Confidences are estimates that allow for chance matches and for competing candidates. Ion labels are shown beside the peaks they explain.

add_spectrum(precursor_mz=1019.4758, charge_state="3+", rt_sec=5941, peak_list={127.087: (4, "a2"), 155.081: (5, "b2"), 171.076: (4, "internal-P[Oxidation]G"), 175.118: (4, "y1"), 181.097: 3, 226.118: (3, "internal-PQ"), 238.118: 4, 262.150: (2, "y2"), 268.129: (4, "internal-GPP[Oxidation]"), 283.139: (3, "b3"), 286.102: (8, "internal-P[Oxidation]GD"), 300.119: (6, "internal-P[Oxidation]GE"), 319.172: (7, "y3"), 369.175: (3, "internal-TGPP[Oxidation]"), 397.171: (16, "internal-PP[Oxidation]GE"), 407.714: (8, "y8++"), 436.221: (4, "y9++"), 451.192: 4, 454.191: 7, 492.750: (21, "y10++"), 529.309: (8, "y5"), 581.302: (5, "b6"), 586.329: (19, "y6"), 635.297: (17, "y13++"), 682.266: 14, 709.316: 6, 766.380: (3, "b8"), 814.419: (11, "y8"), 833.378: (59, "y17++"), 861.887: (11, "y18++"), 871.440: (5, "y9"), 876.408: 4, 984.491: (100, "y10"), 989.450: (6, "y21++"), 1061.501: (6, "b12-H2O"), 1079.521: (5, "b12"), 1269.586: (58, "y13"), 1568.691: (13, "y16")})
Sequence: GPQGLQGQQGGAGPTGPP[Oxidation]GEP[Oxidation]GDP[Oxidation]GPMGPIGSR, probability 0.70; anything else, probability 0.30

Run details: Biological source: Homo sapiens. Cleavage enzyme: trypsin. Note that the instrument was Q Exactive.